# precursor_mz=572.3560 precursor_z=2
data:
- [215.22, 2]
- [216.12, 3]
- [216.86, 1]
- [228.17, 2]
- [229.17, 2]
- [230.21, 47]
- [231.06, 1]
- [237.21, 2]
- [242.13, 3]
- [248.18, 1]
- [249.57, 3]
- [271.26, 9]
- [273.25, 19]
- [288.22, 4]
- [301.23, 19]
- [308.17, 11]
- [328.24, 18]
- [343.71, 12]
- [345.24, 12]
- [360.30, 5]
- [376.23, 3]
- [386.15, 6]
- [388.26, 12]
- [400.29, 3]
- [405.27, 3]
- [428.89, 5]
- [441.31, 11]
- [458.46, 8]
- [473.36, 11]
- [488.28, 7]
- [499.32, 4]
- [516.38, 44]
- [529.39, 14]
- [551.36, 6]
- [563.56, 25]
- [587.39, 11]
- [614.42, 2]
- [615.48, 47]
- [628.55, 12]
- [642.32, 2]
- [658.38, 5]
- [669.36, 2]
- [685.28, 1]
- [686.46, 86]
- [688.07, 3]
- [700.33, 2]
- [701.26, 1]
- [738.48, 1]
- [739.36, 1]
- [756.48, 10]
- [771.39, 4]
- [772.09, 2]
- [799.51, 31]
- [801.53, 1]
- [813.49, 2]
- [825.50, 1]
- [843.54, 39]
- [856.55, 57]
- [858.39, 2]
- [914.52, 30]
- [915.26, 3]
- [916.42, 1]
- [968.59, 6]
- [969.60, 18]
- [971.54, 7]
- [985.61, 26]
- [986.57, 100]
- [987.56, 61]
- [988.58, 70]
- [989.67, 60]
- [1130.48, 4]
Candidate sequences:
1) (tmt)-ASQVAIGIR: 99%
PTMs: a TMT 6/10/11-plex tag on the N-terminus; Molecular formula: C47[13C]4H91N14[15N]O14; Mass error: +0.0 ppm; Share of listed intensity explained: 50%; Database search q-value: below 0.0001; From protein: Scinderin (Scin, Q60604); Taxon: Mus musculus; Neutral mass: 1142.697 Da
Fragment annotation:
271.26	y2-NH3
273.25	a1
288.22	y2
301.23	b1
328.24	y3-NH3
345.24	y3
360.30	a2
388.26	b2
441.31	y4-NH3
458.46	y4
488.28	a3
499.32	b3-NH3
516.38	b3
529.39	y5
563.56	precursor-H2O^2
587.39	a4
615.48	b4
628.55	y6
658.38	a5
686.46	b5
756.48	y7
799.51	b6
843.54	y8
856.55	b7
969.60	b8

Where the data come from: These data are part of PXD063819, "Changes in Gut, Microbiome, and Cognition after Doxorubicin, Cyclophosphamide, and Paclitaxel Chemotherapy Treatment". Sample species: Mus musculus. Digested with trypsin. Spectra from Orbitrap Eclipse. Expect fragment mass errors of up to 0.5 m/z.